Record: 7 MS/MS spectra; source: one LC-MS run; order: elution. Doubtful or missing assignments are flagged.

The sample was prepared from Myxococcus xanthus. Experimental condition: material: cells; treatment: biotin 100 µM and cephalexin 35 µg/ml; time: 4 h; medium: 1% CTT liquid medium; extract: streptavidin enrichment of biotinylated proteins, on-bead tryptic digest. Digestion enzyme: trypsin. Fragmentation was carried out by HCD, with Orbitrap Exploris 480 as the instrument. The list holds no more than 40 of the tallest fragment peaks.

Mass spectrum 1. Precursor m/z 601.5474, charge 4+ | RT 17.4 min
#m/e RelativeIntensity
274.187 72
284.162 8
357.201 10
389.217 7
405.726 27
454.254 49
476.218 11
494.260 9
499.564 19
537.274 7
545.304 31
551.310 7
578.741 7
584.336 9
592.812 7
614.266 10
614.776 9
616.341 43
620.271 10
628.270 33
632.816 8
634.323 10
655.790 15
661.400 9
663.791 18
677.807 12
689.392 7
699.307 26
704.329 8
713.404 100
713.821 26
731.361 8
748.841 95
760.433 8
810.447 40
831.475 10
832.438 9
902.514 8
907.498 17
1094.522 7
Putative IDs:
1. VSSESEFSGHAHVAAPPPAGVDVR	90%
Source protein: Biotin synthase (bioB, Q1DCV9) | Protein positions: 7-30 | Species: Myxococcus xanthus
Peak annotations:
y2	274.187
y7++	357.201
y3	389.217
y8++	405.726
y9++	454.254
b15+++	499.564
y5	545.304
y6	616.341
b12++	628.270
b13++	677.807
b15++	748.841
y8	810.447
y9	907.498

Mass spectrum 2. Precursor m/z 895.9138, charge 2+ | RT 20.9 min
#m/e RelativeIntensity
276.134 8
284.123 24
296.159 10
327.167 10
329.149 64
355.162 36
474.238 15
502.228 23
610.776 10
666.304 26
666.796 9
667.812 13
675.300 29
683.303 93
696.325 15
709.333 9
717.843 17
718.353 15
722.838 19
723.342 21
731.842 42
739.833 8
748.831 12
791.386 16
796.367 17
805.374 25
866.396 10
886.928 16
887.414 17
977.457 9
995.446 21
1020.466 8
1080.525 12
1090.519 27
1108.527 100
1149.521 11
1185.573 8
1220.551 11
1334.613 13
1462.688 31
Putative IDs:
1. EIAEGKHDDIPEGAFY	90%
Source protein: ATP synthase subunit beta (atpD, Q1CX36) | Protein positions: 448-463 | Species: Myxococcus xanthus
Peak annotations:
internal GAF	276.134
internal PEG	284.123
b3-H2O	296.159
y2	329.149
internal PEGA	355.162
internal PEGAF	502.228
y12-NH3++	666.304
b12++	667.812
y6	683.303
b13++	696.325
b14-H2O++	722.838
b14-H2O++ iso1	723.342
b14++	731.842
b15-H2O++	796.367
b15++	805.374
prec-NH3++	887.414
b9	995.446
a10	1080.525
b10-H2O	1090.519
b10	1108.527
b12	1334.613
b14	1462.688

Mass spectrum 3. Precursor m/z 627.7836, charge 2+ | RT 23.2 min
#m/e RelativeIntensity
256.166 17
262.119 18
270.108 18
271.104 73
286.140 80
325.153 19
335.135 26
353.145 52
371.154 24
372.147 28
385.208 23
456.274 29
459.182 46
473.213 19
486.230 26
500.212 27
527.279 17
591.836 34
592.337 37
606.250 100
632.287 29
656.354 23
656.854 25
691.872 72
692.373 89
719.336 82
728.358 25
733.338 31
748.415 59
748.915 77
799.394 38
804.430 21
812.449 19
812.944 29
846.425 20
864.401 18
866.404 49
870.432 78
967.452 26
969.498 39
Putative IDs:
1. EGTTFIFSTHD	99%
Peak annotations:
b3-H2O	270.108
y2	271.104
b4-H2O	371.154
y3	372.147
y4	459.182
internal FSTH	473.213
y5	606.250
y6	719.336
y7	866.404
y8	967.452

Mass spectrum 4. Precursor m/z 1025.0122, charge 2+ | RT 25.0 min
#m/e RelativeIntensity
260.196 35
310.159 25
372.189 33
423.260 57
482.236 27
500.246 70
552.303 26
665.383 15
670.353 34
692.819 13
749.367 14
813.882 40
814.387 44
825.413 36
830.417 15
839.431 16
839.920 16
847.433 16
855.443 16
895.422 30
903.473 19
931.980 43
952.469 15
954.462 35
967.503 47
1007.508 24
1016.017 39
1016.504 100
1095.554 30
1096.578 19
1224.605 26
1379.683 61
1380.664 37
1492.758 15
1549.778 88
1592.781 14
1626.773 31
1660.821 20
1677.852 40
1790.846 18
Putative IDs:
1. DAGKQGLK[Biotin]AEC[Carbamidomethyl]LEYIK	40%
Peak annotations:
y2	260.196
b4	372.189
y3	423.260
b5-H2O	482.236
b5	500.246
y4	552.303
y5	665.383
b7	670.353
b11++	692.819
b12++	749.367
b13++	813.882
b13++ iso1	814.387
y6	825.413
y12-H2O++	830.417
y12++	839.431
b14++	895.422
y13++	903.473
y14++	931.980
y7	954.462
y15++	967.503
b8-NH3	1007.508
prec-H2O++	1016.017
prec-NH3++	1016.504
b9	1095.554
b10	1224.605
y9	1379.683
y10	1492.758
y11	1549.778
b13	1626.773
y12-NH3	1660.821
y12	1677.852

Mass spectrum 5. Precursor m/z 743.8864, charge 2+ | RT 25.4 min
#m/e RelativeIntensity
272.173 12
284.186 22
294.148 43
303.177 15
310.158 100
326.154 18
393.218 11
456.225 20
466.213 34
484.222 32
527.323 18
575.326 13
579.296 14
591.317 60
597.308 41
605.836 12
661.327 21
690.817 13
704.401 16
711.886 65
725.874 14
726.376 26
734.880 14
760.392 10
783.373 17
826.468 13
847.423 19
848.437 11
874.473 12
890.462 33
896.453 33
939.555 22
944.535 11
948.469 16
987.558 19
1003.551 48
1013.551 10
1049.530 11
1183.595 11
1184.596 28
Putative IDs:
1. K[Biotin]ELGELPTVM[Oxidation]K	90%
Source protein: Phosphoglucosamine mutase (glmM, Q1D498) | Protein positions: 393-403 | Species: Myxococcus xanthus
Peak annotations:
y2	294.148
y3	393.218
a2	456.225
b2-H2O	466.213
b2	484.222
y5-CH4SO	527.323
b3-H2O	579.296
y5	591.317
b3	597.308
y6	704.401
prec-CH4SO++	711.886
prec-H2O++	734.880
b5	783.373
y8-CH4SO	826.468
y8	890.462
b6	896.453
y9-CH4SO	939.555
y9	1003.551

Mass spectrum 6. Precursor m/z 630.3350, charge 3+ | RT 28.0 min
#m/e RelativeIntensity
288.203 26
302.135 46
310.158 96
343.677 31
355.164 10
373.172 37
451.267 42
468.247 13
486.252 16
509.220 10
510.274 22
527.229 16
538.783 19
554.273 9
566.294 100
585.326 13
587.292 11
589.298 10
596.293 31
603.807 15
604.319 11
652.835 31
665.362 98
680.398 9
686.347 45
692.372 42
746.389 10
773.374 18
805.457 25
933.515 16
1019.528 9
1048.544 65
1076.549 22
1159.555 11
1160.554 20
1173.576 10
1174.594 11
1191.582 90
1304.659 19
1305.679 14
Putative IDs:
1. VLTEAAIN[Deamidated]GK[Biotin]VDYLR	90%
Source protein: DNA-directed RNA polymerase subunit beta' (rpoC, Q1D7U2) | Protein positions: 1322-1336 | Species: Myxococcus xanthus
Peak annotations:
y2	288.203
internal TEA	302.135
internal TEAA	373.172
y3	451.267
y6++	510.274
internal N[Deamidated]GK[Biotin]	527.229
y7++	538.783
y4	566.294
b6	585.326
y8-H2O++	587.292
y8++	596.293
b10-H2O++	603.807
y9++	652.835
y5	665.362
b7-H2O	680.398
y6	1019.528
y7	1076.549
y8-H2O	1173.576
y8	1191.582
y9	1304.659
b11-H2O	1305.679

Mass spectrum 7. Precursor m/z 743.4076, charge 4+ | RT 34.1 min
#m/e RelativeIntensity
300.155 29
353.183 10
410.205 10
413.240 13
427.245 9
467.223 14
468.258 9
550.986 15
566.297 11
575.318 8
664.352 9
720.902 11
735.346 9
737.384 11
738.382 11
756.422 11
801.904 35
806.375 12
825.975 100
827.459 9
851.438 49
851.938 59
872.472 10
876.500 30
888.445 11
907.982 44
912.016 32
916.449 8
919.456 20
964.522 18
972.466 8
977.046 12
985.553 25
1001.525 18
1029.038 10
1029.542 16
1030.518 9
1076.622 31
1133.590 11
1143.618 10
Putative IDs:
1. TISSLGQSGGLFATPIINHPEVGILGVHR	90%
Peak annotations:
y15+++	550.986
y13++	720.902
y15++	825.975
y16++	876.500
b10	888.445
y17++	912.016
y18-NH3++	977.046
y18++	985.553
b11	1001.525
y10	1076.622